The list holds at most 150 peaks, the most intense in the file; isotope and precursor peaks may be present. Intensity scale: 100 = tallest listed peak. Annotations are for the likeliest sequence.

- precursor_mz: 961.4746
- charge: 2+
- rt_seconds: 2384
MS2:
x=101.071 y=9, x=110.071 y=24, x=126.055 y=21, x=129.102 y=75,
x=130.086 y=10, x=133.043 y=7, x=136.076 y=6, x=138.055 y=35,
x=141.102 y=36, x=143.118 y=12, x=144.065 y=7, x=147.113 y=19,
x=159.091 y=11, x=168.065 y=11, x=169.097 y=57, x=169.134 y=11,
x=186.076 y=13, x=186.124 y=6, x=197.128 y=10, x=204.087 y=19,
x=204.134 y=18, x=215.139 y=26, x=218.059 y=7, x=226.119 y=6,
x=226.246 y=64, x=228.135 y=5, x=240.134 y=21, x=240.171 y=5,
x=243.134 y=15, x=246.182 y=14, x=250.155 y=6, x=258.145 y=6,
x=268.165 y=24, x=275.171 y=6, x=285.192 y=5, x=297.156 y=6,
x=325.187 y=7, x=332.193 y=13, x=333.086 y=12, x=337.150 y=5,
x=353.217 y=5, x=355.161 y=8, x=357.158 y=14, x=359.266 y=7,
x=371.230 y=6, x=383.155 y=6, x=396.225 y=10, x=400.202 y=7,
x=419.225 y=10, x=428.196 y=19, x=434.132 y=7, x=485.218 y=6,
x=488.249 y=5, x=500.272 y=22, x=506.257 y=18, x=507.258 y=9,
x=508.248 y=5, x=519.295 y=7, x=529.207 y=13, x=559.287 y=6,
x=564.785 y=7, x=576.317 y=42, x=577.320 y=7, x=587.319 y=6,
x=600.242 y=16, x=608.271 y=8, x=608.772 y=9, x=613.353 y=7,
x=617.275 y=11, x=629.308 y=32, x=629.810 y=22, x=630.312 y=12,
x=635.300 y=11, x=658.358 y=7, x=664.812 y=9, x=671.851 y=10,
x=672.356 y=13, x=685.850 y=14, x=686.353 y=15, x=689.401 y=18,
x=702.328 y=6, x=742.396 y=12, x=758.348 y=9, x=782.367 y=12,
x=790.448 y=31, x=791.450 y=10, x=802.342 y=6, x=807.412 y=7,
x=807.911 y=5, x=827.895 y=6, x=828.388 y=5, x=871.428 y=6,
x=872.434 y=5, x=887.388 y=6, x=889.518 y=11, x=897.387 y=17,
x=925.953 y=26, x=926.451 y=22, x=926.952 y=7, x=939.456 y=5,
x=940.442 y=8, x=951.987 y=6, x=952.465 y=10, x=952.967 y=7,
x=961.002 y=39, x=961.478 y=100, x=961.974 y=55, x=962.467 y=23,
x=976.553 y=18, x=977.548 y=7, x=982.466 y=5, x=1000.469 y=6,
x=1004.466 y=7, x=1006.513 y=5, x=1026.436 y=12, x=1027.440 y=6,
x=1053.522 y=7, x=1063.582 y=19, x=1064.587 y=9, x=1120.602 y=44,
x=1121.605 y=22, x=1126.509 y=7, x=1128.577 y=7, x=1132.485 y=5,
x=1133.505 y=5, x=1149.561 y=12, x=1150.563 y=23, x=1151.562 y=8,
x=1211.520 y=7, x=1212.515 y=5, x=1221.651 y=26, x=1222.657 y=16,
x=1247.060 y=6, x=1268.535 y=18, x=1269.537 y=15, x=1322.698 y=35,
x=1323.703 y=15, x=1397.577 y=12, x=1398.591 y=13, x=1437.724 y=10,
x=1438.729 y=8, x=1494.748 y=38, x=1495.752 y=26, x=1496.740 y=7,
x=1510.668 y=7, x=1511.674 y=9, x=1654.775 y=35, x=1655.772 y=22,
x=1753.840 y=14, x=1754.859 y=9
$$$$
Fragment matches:
129.102	y1-18
130.086	y1-17
133.043	imm. C(cam)
141.102	a2
147.113	y1
169.097	b2
240.171	a3
246.182	y2
250.155	b3-18
268.165	b3
333.086	C[Carbamidomethyl]GD internal
357.158	PVC[Carbamidomethyl] internal
359.266	y3
371.230	VTLG internal
400.202	a4
428.196	b4
434.132	C[Carbamidomethyl]GDT internal
485.218	b5
519.295	y4
529.207	PVC[Carbamidomethyl]GD internal
559.287	y5-17
576.317	y5
577.320	y5+i
600.242	b6
689.401	y6
790.448	y7
791.450	y7+i
802.342	b8
827.895	y16^2
889.518	y8
925.953	y18^2
926.451	y18^2+i
926.952	y18^2+2i
952.465	parent-18^2
952.967	parent-18^2+i
961.478	parent^2
961.974	parent^2+i
962.467	parent^2+2i
976.553	y9
977.548	y9+i
1063.582	y10
1064.587	y10+i
1120.602	y11
1121.605	y11+i
1132.485	b12
1221.651	y12
1222.657	y12+i
1322.698	y13
1323.703	y13+i
1437.724	y14
1438.729	y14+i
1494.748	y15
1495.752	y15+i
1654.775	y16
1655.772	y16+i
1753.840	y17
Candidate peptides: {"APVC[Carbamidomethyl]GDTTGSSVTLGC[Carbamidomethyl]LVK": 0.99}
Modified residues: carbamidomethylation on C4 and carbamidomethylation on C16
Molecular formula: C79H136N22O29S2
Precursor mass error: +3.2 ppm
Bonds covered: 18 of 18
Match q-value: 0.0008
Precursor neutral mass: 1920.935 Da
Cleavage: one end was not made by the enzyme

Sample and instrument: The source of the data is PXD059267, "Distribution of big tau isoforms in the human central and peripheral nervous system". Organism(s): Homo sapiens. The protease here was trypsin. Acquisition details: instrument Orbitrap Exploris 480, fragmentation HCD.